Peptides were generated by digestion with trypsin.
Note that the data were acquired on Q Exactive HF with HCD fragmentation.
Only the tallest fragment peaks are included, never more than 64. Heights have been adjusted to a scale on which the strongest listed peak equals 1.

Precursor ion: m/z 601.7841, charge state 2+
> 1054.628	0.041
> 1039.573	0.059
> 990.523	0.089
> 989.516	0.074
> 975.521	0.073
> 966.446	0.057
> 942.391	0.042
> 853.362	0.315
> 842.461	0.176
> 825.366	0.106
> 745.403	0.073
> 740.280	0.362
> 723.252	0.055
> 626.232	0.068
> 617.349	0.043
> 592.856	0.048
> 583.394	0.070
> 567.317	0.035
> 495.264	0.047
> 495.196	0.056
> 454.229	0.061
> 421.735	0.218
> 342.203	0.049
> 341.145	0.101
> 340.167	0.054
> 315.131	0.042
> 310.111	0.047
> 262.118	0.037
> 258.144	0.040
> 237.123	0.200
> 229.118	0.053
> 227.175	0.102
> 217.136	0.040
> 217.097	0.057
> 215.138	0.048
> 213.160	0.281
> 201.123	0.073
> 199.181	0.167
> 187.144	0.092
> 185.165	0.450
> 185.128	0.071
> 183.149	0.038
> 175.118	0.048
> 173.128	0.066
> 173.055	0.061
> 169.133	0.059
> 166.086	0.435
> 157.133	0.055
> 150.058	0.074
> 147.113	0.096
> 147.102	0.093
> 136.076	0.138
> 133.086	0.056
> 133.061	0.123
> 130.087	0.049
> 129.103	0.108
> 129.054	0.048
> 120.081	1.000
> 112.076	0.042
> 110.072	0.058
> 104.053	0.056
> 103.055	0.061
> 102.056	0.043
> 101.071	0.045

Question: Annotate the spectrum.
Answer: 120.081 [imm(F)], 166.086 [y1], 740.280 [b8], 853.362 [b9], 237.123 [y2], 825.366 [a9], 626.232 [b6], 173.055 [b2], 110.072 [imm(H)], 966.446 [b10], 104.053 [imm(M)], 495.196 [b5], 723.252 [b8-NH3], 310.111 [b3]

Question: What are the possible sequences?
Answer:
* DGHANMGGILAF (99%)

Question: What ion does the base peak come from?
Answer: Ion imm(F) is the peak at m/z 120.081: the immonium ion of phenylalanine.

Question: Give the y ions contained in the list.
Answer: y1 and y2.